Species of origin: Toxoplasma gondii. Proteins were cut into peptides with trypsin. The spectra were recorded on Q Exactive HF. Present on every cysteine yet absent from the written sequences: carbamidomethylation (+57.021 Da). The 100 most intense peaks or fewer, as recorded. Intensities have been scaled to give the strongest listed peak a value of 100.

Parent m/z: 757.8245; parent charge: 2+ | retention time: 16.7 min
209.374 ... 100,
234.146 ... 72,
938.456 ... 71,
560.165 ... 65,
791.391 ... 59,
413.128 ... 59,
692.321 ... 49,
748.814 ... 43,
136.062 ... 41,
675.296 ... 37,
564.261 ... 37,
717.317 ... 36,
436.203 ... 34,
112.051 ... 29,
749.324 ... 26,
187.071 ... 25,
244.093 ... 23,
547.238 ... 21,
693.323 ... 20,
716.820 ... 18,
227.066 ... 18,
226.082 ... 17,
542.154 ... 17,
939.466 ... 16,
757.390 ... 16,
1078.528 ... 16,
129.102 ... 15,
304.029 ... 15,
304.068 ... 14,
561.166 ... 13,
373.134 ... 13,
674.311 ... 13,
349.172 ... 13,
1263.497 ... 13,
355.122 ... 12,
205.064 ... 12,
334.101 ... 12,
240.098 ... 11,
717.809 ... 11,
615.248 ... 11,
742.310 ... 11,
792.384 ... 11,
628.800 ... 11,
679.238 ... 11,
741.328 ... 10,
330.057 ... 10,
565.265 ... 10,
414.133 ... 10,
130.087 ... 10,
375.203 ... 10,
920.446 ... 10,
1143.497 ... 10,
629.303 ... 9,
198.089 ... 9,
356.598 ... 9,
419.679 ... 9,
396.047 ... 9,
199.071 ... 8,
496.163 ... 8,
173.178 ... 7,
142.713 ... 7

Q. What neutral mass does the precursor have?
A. Mass (neutral) 1513.634 Da, computed as (m/z − 1.00728) × 2.

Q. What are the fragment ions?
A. 234.146 is y2 +SK | 349.172 is y3 +D | 436.203 is y4 +S | 564.261 is y5 +Q | 692.321 is y6 +Q | 791.391 is y7 +V | 938.456 is y8 +F | 244.093 is b2 +QD | 373.134 is b3 +E | 129.102 is y1-H2O | 130.087 is y1-NH3 | 547.238 is y5-NH3 | 674.311 is y6-H2O | 675.296 is y6-NH3 | 920.446 is y8-H2O | 226.082 is b2-H2O | 227.066 is b2-NH3 | 355.122 is b3-H2O | 413.128 is b4-NH3 | 560.165 is b5-NH3 | 1263.497 is b11-H2O | 748.814 is prec-H2O 2+ | 187.071 is int EG | 205.064 is int GM[Oxidation] | 375.203 is int FVQ | 414.133 is b4-NH3 iso1 | 561.166 is b5-NH3 iso1 | 565.265 is y5 iso1 | 693.323 is y6 iso1 | 939.466 is y8 iso1

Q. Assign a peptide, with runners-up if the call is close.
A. QDEGM[Oxidation]FVQQSDSK
ID confidence: 0.99
Alternatives: none